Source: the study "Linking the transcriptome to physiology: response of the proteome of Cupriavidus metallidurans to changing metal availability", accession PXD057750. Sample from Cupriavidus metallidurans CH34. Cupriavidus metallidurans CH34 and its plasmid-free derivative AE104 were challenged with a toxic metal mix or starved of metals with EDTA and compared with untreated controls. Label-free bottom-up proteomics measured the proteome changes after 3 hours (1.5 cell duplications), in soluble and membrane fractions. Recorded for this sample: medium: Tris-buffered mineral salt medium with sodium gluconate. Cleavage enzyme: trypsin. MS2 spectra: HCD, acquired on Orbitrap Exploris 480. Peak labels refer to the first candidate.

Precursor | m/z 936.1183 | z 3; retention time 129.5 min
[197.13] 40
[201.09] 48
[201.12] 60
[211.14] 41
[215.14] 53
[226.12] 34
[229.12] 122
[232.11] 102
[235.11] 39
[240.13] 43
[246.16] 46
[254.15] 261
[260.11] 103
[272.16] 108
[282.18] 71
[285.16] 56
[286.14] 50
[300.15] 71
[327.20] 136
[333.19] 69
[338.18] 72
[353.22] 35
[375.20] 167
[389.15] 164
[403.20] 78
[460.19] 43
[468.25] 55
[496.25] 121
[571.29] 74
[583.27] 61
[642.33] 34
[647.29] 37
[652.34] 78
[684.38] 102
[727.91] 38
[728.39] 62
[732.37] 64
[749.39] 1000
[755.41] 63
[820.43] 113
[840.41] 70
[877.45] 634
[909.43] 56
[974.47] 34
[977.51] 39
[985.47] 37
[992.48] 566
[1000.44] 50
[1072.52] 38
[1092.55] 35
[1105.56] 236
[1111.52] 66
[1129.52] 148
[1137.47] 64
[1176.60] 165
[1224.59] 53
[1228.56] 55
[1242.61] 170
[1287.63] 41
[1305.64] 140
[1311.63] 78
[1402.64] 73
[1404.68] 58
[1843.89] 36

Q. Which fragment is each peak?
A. 246.16: y2, 333.19: y3, 496.25: y4, 652.34: y6, 749.39: y7, 375.20: y7++, 820.43: y8, 877.45: y9, 992.48: y10, 1105.56: y11, 1176.60: y12, 1305.64: y13, 215.14: b2, 272.16: b3, 403.20: b4, 571.29: b6, 684.38: b7, 755.41: b8, 985.47: b10, 1129.52: b12, 1242.61: b13, 1402.64: b14, 732.37: y7-NH3, 974.47: y10-H2O, 1287.63: y13-H2O, 197.13: b2-H2O, 254.15: b3-H2O, 1111.52: b12-H2O, 1224.59: b13-H2O, 201.09: EA internal, 201.12: VE-CO internal, 226.12: GAP internal, 229.12: VE internal, 260.11: C[Carbamidomethyl]V internal, 282.18: PAL internal, 286.14: LDG internal, 300.15: LAD internal, 353.22: PALA internal, 389.15: C[Carbamidomethyl]VE internal, 460.19: C[Carbamidomethyl]VEA internal, 468.25: PALAD internal

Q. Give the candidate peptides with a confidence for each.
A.
* LTGMPALADDSGIC[Carbamidomethyl]VEALDGAPGVYSAR: 0.99

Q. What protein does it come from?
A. dITP/XTP pyrophosphatase (yggV, Q1LQ39), residues 60 to 87.

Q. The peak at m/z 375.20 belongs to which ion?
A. The peak at m/z 375.20 is y7++: the last 7 residues (PGVYSAR), charge 2+.

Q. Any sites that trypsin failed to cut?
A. None were missed.